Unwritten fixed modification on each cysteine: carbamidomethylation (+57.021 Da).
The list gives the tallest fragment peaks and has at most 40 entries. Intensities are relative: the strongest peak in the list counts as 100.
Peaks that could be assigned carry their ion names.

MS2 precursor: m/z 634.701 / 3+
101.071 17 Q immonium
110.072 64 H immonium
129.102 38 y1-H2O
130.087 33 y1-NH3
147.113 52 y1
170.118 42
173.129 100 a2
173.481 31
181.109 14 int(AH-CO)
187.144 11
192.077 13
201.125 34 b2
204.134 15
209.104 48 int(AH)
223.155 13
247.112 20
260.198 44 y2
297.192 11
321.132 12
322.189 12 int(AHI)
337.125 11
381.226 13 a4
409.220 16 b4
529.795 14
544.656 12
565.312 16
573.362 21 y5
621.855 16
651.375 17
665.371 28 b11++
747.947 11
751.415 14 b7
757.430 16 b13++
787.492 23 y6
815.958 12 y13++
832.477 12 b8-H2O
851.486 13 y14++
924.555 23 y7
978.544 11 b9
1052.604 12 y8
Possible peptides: {"TVAHIQTVQHK(hib)LAELK": "good, 90%"}
Elemental formula: C85H144N24O25
Calculated monoisotopic mass: 1901.0734 Da
Matched intensity: 72%
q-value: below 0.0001
Protein: Long-chain specific acyl-CoA dehydrogenase, mitochondrial (Acadl, P51174)
Organism: Mus musculus
Stretches of unproven order: T1-V2, I5-T7, L12-A13

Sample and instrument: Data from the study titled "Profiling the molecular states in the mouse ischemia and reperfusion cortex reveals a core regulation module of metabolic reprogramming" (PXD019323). The sample comes from Mus musculus. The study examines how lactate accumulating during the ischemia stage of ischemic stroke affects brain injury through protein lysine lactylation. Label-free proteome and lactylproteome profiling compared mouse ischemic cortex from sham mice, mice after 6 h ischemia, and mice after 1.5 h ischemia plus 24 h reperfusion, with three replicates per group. The proteins underwent trypsin digestion. The instrument was Q Exactive Plus, and the fragmentation method was HCD.